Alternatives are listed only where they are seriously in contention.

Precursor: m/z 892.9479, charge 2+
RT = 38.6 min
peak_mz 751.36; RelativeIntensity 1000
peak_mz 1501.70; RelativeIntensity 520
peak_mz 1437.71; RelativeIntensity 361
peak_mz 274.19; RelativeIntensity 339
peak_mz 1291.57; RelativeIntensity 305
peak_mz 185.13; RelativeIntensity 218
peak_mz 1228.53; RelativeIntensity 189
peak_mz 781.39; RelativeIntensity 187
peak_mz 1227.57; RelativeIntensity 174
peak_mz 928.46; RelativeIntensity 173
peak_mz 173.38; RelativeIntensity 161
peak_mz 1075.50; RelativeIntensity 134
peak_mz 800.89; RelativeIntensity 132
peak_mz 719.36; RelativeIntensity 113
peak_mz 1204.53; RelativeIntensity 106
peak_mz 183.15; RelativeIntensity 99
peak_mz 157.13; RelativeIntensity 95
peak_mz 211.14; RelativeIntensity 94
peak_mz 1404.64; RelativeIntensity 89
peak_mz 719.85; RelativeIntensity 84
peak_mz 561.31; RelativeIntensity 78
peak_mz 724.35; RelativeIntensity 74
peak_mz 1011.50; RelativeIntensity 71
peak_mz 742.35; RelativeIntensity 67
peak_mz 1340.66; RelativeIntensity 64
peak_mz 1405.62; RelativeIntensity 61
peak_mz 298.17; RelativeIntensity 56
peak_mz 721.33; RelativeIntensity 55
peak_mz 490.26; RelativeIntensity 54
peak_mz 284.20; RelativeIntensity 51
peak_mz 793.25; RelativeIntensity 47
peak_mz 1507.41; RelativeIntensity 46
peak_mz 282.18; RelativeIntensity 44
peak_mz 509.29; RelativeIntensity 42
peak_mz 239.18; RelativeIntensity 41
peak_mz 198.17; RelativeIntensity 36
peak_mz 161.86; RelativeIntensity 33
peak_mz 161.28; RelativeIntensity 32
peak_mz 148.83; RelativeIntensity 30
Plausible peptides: {"ALVPLSEM(ox)FGYATDVR": 0.99}
Molecular formula: C80H125N19O25S
Calculated monoisotopic mass: 1783.8815 Da
Error: -0.1 ppm
Matched intensity: 81%
Bonds covered: 12 of 15
Measured neutral mass: 1783.881 Da
Ions assigned: 274.19 [y2], 490.26 [y4], 561.31 [y5], 724.35 [y6], 781.39 [y7], 928.46 [y8], 1075.50 [y9], 1204.53 [y10], 1291.57 [y11], 1404.64 [y12], 1501.70 [y13], 751.36 [y13^2], 800.89 [y14^2], 185.13 [b2], 284.20 [b3], 1227.57 [y11-64], 1340.66 [y12-64], 1437.71 [y13-64], 719.36 [y13-64^2], 742.35 [y13-18^2], 157.13 [a2], 183.15 [PL-28 internal], 211.14 [PL internal]

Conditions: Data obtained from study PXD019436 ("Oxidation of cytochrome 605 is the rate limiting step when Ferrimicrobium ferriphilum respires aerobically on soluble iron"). The sample derives from Ferrimicrobium acidiphilum DSM 19497. Proteins were digested with trypsin. MS2 spectra: HCD, acquired on Orbitrap Fusion.